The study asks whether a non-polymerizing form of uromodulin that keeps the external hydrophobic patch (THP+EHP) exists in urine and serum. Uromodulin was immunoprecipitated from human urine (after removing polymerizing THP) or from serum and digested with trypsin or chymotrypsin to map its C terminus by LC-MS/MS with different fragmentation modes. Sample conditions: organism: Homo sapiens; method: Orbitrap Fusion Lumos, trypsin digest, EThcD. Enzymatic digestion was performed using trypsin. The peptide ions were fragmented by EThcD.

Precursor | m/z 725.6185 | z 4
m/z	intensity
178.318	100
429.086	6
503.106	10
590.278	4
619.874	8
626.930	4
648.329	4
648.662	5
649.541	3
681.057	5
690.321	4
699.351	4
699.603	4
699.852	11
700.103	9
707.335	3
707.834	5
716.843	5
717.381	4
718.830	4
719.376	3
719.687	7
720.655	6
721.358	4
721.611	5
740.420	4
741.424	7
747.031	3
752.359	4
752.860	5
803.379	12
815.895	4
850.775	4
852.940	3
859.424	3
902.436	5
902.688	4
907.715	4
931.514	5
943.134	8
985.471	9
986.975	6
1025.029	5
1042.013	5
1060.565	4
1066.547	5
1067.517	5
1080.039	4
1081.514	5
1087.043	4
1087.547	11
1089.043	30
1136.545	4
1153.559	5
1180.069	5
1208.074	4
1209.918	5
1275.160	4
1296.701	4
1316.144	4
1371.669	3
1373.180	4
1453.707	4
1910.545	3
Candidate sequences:
  GMYLLEEDTKEAAHHVQLMGSGTILR, probability 90%
Elemental formula: C125H203N35O40S2 | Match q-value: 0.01 | Measured neutral mass: 2898.445 Da
What each peak is:
178.318	100	?
429.086	6	?
503.106	10	?
590.278	4	?
619.874	8	?
626.930	4	?
648.329	4	?
648.662	5	?
649.541	3	?
681.057	5	?
690.321	4	?
699.351	4	?
699.603	4	?
699.852	11	?
700.103	9	?
707.335	3	b_6
707.834	5	?
716.843	5	?
717.381	4	?
718.830	4	?
719.376	3	?
719.687	7	?
720.655	6	?
721.358	4	p-NH3++++
721.611	5	p-NH3++++ 13C
740.420	4	?
741.424	7	?
747.031	3	?
752.359	4	?
752.860	5	?
803.379	12	c_14++
815.895	4	?
850.775	4	?
852.940	3	?
859.424	3	?
902.436	5	?
902.688	4	?
907.715	4	?
931.514	5	z_9
943.134	8	?
985.471	9	c_17++
986.975	6	?
1025.029	5	?
1042.013	5	c_18++
1060.565	4	?
1066.547	5	?
1067.517	5	?
1080.039	4	?
1081.514	5	?
1087.043	4	?
1087.547	11	?
1089.043	30	z_20++
1136.545	4	?
1153.559	5	z_21++
1180.069	5	?
1208.074	4	c_22++
1209.918	5	?
1275.160	4	?
1296.701	4	z_12+H
1316.144	4	?
1371.669	3	c_25++
1373.180	4	?
1453.707	4	?
1910.545	3	?